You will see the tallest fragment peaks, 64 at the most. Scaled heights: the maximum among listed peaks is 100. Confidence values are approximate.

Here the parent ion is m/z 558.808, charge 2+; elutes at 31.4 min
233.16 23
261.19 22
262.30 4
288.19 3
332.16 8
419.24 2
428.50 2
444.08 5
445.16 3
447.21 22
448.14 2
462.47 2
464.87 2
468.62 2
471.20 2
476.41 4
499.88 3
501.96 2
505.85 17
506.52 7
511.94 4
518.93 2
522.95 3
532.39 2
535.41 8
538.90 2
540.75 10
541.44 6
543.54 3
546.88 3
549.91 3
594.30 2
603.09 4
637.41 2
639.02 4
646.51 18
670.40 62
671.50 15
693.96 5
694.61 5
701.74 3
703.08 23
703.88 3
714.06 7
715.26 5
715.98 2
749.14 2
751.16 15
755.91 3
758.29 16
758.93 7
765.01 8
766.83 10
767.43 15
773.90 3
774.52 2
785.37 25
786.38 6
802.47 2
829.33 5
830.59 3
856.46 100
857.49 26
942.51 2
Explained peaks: y2 +LR (288.19), y6 (670.40), y7 +D (785.37), y8 +A (856.46), b2 +FL (261.19), b3 +A (332.16), b4 +D (447.21), b8 (829.33), b9 +L (942.51), y7-H2O (767.43), a2 (233.16), a4 (419.24), b4 isotope (448.14), y6 isotope (671.50), y7 isotope (786.38), y8 isotope (857.49)
Shortlist:
* FLADPEGVLR (99%)
Formula: C51H81N13O15
Calculated mass: 1115.5975 Da
Backbone bonds with an ion: 5 of 9
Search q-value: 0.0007
Species: Trypanosoma brucei
Observed mass: 1115.601 Da
Stretches of unproven order: F1-L2, P5-V8

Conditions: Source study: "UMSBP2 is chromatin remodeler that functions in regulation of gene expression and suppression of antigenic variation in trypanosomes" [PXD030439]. Sample source (organism): Trypanosoma brucei. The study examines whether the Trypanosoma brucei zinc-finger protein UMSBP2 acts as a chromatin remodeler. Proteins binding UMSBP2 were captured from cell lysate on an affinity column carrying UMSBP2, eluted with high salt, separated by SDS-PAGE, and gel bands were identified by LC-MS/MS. Sample conditions: material: cell lysate; treatment: affinity pull-down with TbUMSBP2 bait; extract: high-salt eluate, SDS-PAGE gel band, tryptic digest. The proteins had been digested by trypsin. Instrument = LTQ Orbitrap; fragmentation = CID. Expect fragment mass errors of up to 0.5 m/z.